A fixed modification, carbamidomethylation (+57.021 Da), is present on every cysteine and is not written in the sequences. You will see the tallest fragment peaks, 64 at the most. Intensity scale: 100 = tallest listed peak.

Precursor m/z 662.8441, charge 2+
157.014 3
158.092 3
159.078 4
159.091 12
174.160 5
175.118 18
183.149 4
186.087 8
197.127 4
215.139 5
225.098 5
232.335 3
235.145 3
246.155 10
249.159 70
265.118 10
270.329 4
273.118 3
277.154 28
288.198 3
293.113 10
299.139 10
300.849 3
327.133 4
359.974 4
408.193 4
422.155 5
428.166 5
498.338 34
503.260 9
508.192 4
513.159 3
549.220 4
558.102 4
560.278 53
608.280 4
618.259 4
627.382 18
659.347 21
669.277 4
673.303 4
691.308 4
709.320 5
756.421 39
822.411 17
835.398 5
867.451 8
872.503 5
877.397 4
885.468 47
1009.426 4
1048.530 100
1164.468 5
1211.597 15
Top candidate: LYYEEEPLLR 99%
Calculated monoisotopic mass: 1323.6711 Da
Backbone bonds with an ion: 7 of 9
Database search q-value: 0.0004
Precursor neutral mass: 1323.674 Da
Ions assigned:
158.092  y1-NH3
175.118  y1
249.159  a2
265.118  int. YE-CO
277.154  b2
293.113  int. YE
299.139  int. YY-CO
327.133  int. YY
422.155  int. YEE
498.338  y4
627.382  y5
756.421  y6
867.451  y7-H2O
885.468  y7
1048.530  y8
1211.597  y9

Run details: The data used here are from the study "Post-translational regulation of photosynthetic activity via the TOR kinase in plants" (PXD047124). The material is from Nicotiana benthamiana. Conditions of this sample: material: leaf; treatment: biotin labelling; time: 30 min; extract: streptavidin enrichment of biotinylated proteins. Proteins were digested with trypsin. Peptides were fragmented with HCD and the spectra were recorded on Q Exactive.